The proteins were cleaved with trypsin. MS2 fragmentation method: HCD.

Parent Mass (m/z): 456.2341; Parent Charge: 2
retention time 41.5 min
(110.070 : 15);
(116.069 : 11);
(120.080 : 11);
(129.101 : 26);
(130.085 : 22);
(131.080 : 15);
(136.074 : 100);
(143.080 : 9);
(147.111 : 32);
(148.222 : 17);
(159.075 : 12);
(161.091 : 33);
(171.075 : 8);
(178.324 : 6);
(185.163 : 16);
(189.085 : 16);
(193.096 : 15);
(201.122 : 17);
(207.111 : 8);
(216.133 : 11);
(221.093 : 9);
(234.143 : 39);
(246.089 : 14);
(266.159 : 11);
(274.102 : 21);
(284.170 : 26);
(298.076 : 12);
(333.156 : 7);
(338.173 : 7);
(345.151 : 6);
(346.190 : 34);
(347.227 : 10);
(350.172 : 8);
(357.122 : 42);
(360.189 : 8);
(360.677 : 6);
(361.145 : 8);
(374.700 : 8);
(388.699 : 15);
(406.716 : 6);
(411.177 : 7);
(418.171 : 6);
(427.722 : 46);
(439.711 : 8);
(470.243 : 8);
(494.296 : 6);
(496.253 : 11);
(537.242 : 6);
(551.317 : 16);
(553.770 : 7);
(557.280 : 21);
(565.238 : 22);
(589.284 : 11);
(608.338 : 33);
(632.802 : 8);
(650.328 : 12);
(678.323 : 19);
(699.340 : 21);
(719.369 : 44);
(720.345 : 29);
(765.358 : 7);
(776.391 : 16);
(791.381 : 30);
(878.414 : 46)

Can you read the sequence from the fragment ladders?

The precursor m/z of 456.2341 at charge 2+ translates to a neutral mass of 910.454 Da.

From the C-terminus, the y series, with water plus one proton (19.018) as its origin:
y1 147.111: +128.093 = K
y2 234.143: +87.032 = S
y3 347.227: +113.084 = L/I
y4 494.296: +147.069 = F
y5 551.317: +57.021 = G
y6 608.338: +57.021 = G
Gap from the last y ion to MH+: 303.12 = a gap that fits M(+15.99) + R (order open)

The b-ion series, read from the N-terminus, with a start of 1.007 (one proton):
b2 221.093: +220.086 = a gap that fits G + Y (order open)
b(n) 361.145: +140.052 = unidentified residues
b(n) 418.171: +57.026 = G
b(n) 565.238: +147.067 = F
b(n) 678.323: +113.085 = L/I
b(n) 765.358: +87.035 = S
From the final b ion to the whole peptide (MH+ minus water): 128.09 = K

From b 221.093, y 608.338 and the neutral mass: 83.04 = T(-18.01)

Partial sequence: <220.086>T[Dehydrated]GGFLSK. Any L could be I.

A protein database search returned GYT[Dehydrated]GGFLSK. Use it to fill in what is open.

Gap 220.086 -> GY (220.085)
The whole peptide comes to 910.455 Da, against 910.454 measured.

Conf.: 0.90
Fragment annotation: imm. F at 120.08, y1-H2O+ at 129.10, y1-NH3+ at 130.09, imm. Y at 136.07, y1+ at 147.11, a2+ at 193.10, y2-H2O+ at 216.13, b2+ at 221.09, y2+ at 234.14, a4+ at 333.16, y7++ at 346.19, y3+ at 347.23, b4+ at 361.15, b5+ at 418.17, y8++ at 427.72, y4+ at 494.30, a6+ at 537.24, y5+ at 551.32, b6+ at 565.24, y6+ at 608.34, a7+ at 650.33, b7+ at 678.32, b8+ at 765.36